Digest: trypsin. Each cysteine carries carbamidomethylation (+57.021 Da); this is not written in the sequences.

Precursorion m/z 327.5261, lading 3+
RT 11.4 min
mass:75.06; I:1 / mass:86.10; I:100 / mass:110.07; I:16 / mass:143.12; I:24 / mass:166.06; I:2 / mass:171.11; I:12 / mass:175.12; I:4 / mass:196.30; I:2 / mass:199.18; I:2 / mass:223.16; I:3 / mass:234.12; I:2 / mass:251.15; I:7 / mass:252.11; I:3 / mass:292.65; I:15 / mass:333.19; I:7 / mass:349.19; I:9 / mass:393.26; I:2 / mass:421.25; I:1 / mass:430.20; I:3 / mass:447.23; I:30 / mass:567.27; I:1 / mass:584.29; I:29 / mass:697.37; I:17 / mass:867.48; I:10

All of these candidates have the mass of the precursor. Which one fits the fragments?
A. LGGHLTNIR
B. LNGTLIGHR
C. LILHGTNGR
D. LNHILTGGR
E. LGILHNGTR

The answer is E, LGILHNGTR. In terms of matched b and y ions, the counts are 3 for A, 2 for B, 3 for C, 2 for D and 9 for E.

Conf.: 99%
Fragment annotation: 86.10 -> imm(L/I) | 110.07 -> imm(H) | 143.12 -> a(2) | 171.11 -> b(2) | 175.12 -> y(1) | 223.16 -> internal-LH-CO | 251.15 -> internal-LH | 252.11 -> internal-HN | 292.65 -> y(5)++ | 333.19 -> y(3) | 349.19 -> y(6)++ | 421.25 -> internal-GILH | 430.20 -> y(4)-NH3 | 447.23 -> y(4) | 567.27 -> y(5)-NH3 | 584.29 -> y(5) | 697.37 -> y(6) | 867.48 -> y(8)